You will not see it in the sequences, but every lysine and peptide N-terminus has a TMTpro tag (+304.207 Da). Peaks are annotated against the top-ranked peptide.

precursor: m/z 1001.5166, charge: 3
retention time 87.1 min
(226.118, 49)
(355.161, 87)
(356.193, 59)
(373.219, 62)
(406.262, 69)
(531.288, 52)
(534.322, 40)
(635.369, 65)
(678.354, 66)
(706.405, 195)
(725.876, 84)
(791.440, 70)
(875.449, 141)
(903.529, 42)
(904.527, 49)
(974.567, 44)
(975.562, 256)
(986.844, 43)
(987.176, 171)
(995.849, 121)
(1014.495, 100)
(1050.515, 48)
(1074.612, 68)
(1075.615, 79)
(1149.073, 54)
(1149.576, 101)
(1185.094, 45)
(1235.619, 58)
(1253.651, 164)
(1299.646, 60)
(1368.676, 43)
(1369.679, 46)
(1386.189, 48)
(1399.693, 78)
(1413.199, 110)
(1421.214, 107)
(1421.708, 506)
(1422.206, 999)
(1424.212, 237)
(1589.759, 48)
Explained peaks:
226.118 → PQ internal
356.193 → y3-NH3+
373.219 → y3+
406.262 → b1+
531.288 → y5+
534.322 → b2+
635.369 → b3+
678.354 → y6+
706.405 → b4+
791.440 → y7+
904.527 → y8+
975.562 → y9+
995.849 → parent-NH3+++
1074.612 → b8+
1075.615 → b8+ isotope
1149.073 → y21++
1149.576 → y21++ isotope
1253.651 → y11+
1368.676 → y12+
1369.679 → y12+ isotope
1421.708 → y13-H2O+
Hits:
* TQTAPVATPQELADYDAIIFGTPTR plus a sodium ion in place of a proton (+21.982 Da), site not determined (highly likely, 90%)
Measured neutral mass: 3001.528 Da

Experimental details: Enzyme: trypsin. Note that the instrument was Orbitrap Fusion Lumos.